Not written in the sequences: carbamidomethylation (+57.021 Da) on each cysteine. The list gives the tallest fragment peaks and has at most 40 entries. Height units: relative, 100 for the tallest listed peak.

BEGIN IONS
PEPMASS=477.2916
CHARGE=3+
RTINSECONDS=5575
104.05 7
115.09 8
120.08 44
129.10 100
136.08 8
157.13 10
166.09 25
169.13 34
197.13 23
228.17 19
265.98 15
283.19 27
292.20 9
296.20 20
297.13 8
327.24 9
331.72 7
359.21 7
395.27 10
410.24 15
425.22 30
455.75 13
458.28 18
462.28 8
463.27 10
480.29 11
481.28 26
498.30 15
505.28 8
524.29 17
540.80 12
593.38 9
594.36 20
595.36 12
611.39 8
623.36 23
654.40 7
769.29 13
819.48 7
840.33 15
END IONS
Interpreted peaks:
166.09 → y1
297.13 → y2
425.22 → y3
524.29 → y4
623.36 → y5
819.48 → y7
410.24 → y7 2+
498.30 → b4
611.39 → b5
480.29 → b4-H2O
481.28 → b4-NH3
593.38 → b5-H2O
594.36 → b5-NH3
169.13 → PV-CO internal
197.13 → PV internal
228.17 → VK internal
296.20 → PVV internal
327.24 → VVK internal
359.21 → VKM internal
395.27 → PVVV internal
458.28 → VVKM internal
654.40 → PVVVKM internal
104.05 → imm. M
120.08 → imm. F
Proposed peptide: QQKIIPVVVKMF
P(correct): 99%
PTMs: none; Calculated mass: 1428.8527 Da; Precursor error: +0.2 ppm; Share of listed intensity explained: 60%; Protein: N-terminal kinase-like protein (SCYL1, Q96KG9); Residues: 347-358; Neutral mass: 1428.853 Da; Residues the ladder does not order: Q1-I4, P6-V7

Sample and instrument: The sample was obtained from Homo sapiens. Conditions of this sample: material: prefrontal cortex, sarkosyl-insoluble filament extract; clinical group: FTLD-TDP type C; extract: sarkosyl-insoluble, chymotrypsin digest; fraction: 3. Protease for the digest: chymotrypsin. The measurements used Q Exactive Plus as the mass spectrometer and HCD for fragmentation.